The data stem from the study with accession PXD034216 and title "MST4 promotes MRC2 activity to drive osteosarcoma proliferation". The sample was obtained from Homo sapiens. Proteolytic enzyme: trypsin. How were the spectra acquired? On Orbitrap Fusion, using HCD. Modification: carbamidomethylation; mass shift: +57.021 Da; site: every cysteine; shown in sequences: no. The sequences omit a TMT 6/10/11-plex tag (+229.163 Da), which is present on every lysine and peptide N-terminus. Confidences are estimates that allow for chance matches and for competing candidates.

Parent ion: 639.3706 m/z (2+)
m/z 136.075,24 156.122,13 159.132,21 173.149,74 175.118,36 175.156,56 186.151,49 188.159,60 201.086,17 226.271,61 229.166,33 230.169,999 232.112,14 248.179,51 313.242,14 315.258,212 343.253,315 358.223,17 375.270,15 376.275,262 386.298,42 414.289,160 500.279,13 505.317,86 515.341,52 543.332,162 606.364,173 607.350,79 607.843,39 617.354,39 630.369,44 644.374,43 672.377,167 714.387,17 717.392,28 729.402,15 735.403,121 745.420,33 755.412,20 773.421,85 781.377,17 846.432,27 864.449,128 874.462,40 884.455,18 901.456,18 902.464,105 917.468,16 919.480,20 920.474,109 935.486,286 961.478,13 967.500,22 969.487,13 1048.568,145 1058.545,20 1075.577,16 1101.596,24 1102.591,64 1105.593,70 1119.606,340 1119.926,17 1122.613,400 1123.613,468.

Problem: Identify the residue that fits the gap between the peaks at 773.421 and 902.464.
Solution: The difference is 129.043, which corresponds to glutamate (E), residue mass 129.043.

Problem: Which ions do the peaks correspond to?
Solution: y1 +K 376.275 | y2 +E 505.317 | y3 +T 606.364 | y4 +E 735.403 | y5 +E 864.449 | y6 +A 935.486 | b1 +L 343.253 | b2 +A 414.289 | b3 +E 543.332 | b4 +E 672.377 | b5 +T 773.421 | b6 +E 902.464 | y4-H2O 717.392 | y5-H2O 846.432 | y6-H2O 917.468 | b5-H2O 755.412 | b6-H2O 884.455 | a1 315.258 | a2 386.298 | a3 515.341 | precursor-H2O^2 630.369 | internal-AE 201.086 | tag ion 230.169

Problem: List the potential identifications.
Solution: LAEETEK
Chance of being right: 99%
Not ruled out: nothing close

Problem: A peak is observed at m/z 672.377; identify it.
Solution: At m/z 672.377: b4, corresponding to the first 4 residues (LAEE), charge 1+.